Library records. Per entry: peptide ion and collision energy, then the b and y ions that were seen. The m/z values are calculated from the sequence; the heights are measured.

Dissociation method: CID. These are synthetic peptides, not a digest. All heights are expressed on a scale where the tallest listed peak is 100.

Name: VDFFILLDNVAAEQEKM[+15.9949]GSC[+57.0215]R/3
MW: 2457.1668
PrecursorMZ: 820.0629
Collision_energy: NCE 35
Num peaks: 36
240.105 1 y4^2+
313.623 1 y5^2+
362.171 7 b3
377.670 1 y6^2+
422.182 1 y3
442.192 1 y7^2+
479.203 1 y4
506.221 3 y8^2+
509.239 10 b4
570.742 5 y9^2+
606.261 17 y10^2+
622.324 26 b5
626.238 4 y5
641.779 5 y11^2+
691.314 6 y12^2+
735.408 29 b6
748.335 20 y13^2+
754.333 4 y6
805.849 89 y14^2+
848.492 19 b7
862.391 100 y15^2+
883.376 2 y7
963.519 5 b8
990.493 1 b17^2+
1011.435 3 y8
1019.004 1 b18^2+
1062.520 2 b19^2+
1077.562 1 b9
1142.535 4 b20^2+
1176.630 3 b10
1180.057 3 y20^2+
1211.514 1 y10
1247.667 2 b11
1318.704 1 b12
1447.747 1 b13
1575.805 1 b14

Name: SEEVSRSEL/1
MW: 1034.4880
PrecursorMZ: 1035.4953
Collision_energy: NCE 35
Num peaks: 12
346.124 7 b3
348.177 1 y3
445.193 6 b4
504.278 5 y4
532.225 3 b5
591.310 5 y5
688.326 43 b6
690.378 64 y6
775.358 14 b7
819.421 100 y7
904.401 76 b8
948.463 2 y8

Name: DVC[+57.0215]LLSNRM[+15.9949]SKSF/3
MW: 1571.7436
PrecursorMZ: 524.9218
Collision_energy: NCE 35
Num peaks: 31
166.086 8 y1
191.110 1 y3^2+
215.103 8 b2
253.118 2 y2
308.144 1 y5^2+
375.133 6 b3
381.213 2 y3
386.195 3 y6^2+
443.216 16 y7^2+
468.245 45 y4
479.742 11 b8^2+
486.732 67 y8^2+
488.217 10 b4
543.274 17 y9^2+
553.260 2 b9^2+
596.776 5 b10^2+
599.816 25 y10^2+
601.301 9 b5
615.281 7 y5
679.831 100 y11^2+
688.333 3 b6
704.340 29 b12^2+
729.366 20 y12^2+
771.382 2 y6
802.376 1 b7
885.425 3 y7
958.477 1 b8
972.457 1 y8
1085.541 1 y9
1105.513 1 b9
1192.545 1 b10

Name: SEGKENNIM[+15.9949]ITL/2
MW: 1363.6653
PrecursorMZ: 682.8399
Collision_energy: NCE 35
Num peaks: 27
217.082 3 b2
233.150 27 y2
274.103 1 b3
323.146 1 b6^2+
346.234 9 y3
380.167 1 b7^2+
402.198 6 b4
436.709 1 b8^2+
493.269 37 y4
510.227 21 b9^2+
531.241 6 b5
566.769 31 b10^2+
574.803 6 y10^2+
606.353 9 y5
617.293 100 b11^2+
639.324 2 y11^2+
645.284 9 b6
720.396 4 y6
759.327 14 b7
834.439 3 y7
872.411 57 b8
963.482 3 y8
1019.446 38 b9
1091.577 1 y9
1132.530 53 b10
1148.598 9 y10
1233.578 1 b11

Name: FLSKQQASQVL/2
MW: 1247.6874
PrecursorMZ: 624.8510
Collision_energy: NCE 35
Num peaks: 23
231.170 9 y2
261.160 4 b2
302.676 1 b5^2+
348.192 2 b3
359.229 3 y3
402.224 2 b7^2+
446.261 9 y4
451.259 2 y8^2+
476.287 4 b4
509.769 24 b9^2+
517.298 6 y5
559.304 100 b10^2+
604.345 5 b5
645.357 2 y6
732.404 8 b6
773.415 3 y7
803.441 15 b7
890.473 8 b8
901.510 2 y8
988.542 12 y9
1018.532 19 b9
1101.626 1 y10
1117.600 2 b10

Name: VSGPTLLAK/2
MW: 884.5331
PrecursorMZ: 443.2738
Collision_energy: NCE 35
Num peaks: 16
147.113 2 y1
187.108 27 b2
218.150 3 y2
244.129 1 b3
321.713 3 y6^2+
331.234 3 y3
341.182 5 b4
350.224 16 y7^2+
393.740 5 y8^2+
545.366 2 y5
555.314 1 b6
642.419 12 y6
668.398 2 b7
699.440 100 y7
739.435 2 b8
786.472 34 y8

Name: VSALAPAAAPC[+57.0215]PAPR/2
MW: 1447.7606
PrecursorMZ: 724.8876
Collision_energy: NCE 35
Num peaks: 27
258.145 5 b3
272.172 7 y2
343.209 16 y3
371.229 7 b4
440.262 4 y4
442.266 26 b5
504.258 12 y10^2+
539.319 25 b6
596.319 6 y12^2+
600.292 2 y5
610.356 6 b7
631.837 7 y13^2+
675.353 3 y14^2+
681.393 12 b8
697.345 25 y6
752.430 9 b9
768.382 12 y7
839.419 6 y8
849.483 7 b10
910.456 1 y9
1007.509 100 y10
1009.514 7 b11
1078.546 35 y11
1106.566 1 b12
1177.603 2 b13
1191.630 3 y12
1274.656 1 b14